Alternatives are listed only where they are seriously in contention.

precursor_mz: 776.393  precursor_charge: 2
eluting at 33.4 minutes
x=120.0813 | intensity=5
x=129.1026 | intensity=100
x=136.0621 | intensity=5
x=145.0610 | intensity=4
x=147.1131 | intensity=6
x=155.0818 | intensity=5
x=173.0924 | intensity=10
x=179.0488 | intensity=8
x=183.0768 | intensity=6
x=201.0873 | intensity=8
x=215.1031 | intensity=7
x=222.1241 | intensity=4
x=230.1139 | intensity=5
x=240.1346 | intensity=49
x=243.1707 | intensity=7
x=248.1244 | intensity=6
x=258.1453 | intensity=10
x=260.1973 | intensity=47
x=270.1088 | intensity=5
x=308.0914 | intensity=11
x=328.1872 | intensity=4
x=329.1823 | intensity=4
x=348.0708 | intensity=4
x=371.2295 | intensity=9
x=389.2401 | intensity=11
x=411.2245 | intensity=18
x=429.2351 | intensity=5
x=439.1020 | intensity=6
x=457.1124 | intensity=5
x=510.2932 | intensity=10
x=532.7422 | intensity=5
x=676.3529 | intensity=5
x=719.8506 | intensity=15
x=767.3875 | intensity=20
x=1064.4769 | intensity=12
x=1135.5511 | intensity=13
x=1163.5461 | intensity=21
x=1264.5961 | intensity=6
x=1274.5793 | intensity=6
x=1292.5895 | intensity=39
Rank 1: EASSTGRNFNVEKI
Certainty: 90%
Precursor neutral mass: 1550.771 Da; Order not shown by the fragments: E1-A2, S3-N10, K13-I14
Fragment ions:
x=120.0813 | intensity=5 | annotation=F immonium
x=129.1026 | intensity=100 | annotation=?
x=136.0621 | intensity=5 | annotation=?
x=145.0610 | intensity=4 | annotation=?
x=147.1131 | intensity=6 | annotation=?
x=155.0818 | intensity=5 | annotation=?
x=173.0924 | intensity=10 | annotation=a2
x=179.0488 | intensity=8 | annotation=?
x=183.0768 | intensity=6 | annotation=b2-H2O
x=201.0873 | intensity=8 | annotation=b2
x=215.1031 | intensity=7 | annotation=?
x=222.1241 | intensity=4 | annotation=?
x=230.1139 | intensity=5 | annotation=?
x=240.1346 | intensity=49 | annotation=EK-H2O internal
x=243.1707 | intensity=7 | annotation=y2-NH3
x=248.1244 | intensity=6 | annotation=?
x=258.1453 | intensity=10 | annotation=EK internal
x=260.1973 | intensity=47 | annotation=y2
x=270.1088 | intensity=5 | annotation=b3-H2O
x=308.0914 | intensity=11 | annotation=?
x=328.1872 | intensity=4 | annotation=?
x=329.1823 | intensity=4 | annotation=?
x=348.0708 | intensity=4 | annotation=?
x=371.2295 | intensity=9 | annotation=y3-H2O
x=389.2401 | intensity=11 | annotation=y3
x=411.2245 | intensity=18 | annotation=?
x=429.2351 | intensity=5 | annotation=?
x=439.1020 | intensity=6 | annotation=?
x=457.1124 | intensity=5 | annotation=?
x=510.2932 | intensity=10 | annotation=?
x=532.7422 | intensity=5 | annotation=b10^2
x=676.3529 | intensity=5 | annotation=y12^2
x=719.8506 | intensity=15 | annotation=?
x=767.3875 | intensity=20 | annotation=precursor-H2O^2
x=1064.4769 | intensity=12 | annotation=b10
x=1135.5511 | intensity=13 | annotation=a11
x=1163.5461 | intensity=21 | annotation=b11
x=1264.5961 | intensity=6 | annotation=a12
x=1274.5793 | intensity=6 | annotation=b12-H2O
x=1292.5895 | intensity=39 | annotation=b12

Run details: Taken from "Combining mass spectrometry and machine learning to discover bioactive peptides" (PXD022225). The sample was obtained from Mus musculus. Experimental condition: material: liver; strain: C57BL/KS; genotype: Lepr db/+; health: lean control; time: age 15 weeks. No enzymatic digestion preceded the measurement of these peptides. Fragmentation by HCD.